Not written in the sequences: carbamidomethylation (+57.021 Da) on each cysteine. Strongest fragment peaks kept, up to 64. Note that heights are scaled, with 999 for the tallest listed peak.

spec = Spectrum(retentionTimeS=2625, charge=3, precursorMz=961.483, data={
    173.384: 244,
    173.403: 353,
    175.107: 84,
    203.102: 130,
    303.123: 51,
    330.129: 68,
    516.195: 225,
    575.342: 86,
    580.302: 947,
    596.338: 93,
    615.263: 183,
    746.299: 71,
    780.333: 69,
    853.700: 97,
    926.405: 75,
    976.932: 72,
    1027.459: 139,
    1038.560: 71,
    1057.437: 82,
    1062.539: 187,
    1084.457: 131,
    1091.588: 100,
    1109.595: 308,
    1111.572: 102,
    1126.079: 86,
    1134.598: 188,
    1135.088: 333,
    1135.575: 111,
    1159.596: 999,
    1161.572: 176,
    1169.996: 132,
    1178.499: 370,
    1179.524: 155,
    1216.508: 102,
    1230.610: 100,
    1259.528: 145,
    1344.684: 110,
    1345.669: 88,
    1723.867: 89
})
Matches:
1. DDVGEVPLGGTAVGTGLNAPPGFADGVLMR (good, 90%)
Mods: none; Molecular formula: C125H200N34O42S; Calculated mass: 2881.4280 Da; Intensity explained: 46%; Source protein: Fumarate hydratase class II (fumC, A0A0D8FX52); Species: Ferrimicrobium acidiphilum; Observed mass: 2881.427 Da
Annotated peaks:
* 575.342 = y5
* 1062.539 = y10
* 1159.596 = y11
* 580.302 = y11++
* 1230.610 = y12
* 1344.684 = y13
* 1134.598 = y24++
* 330.129 = b3
* 516.195 = b5
* 615.263 = b6
* 1723.867 = b19
* 1126.079 = y24-NH3++

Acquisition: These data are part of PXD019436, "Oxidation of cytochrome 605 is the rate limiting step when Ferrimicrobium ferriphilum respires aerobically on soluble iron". Organism of origin: Ferrimicrobium acidiphilum DSM 19497. Recorded for this sample: run type: fraction series; strain: DSM 19497; material: cells; fraction: basic reverse phase fraction 11. The digest was prepared with trypsin. Instrument used: Orbitrap Fusion. Fragmentation used: HCD.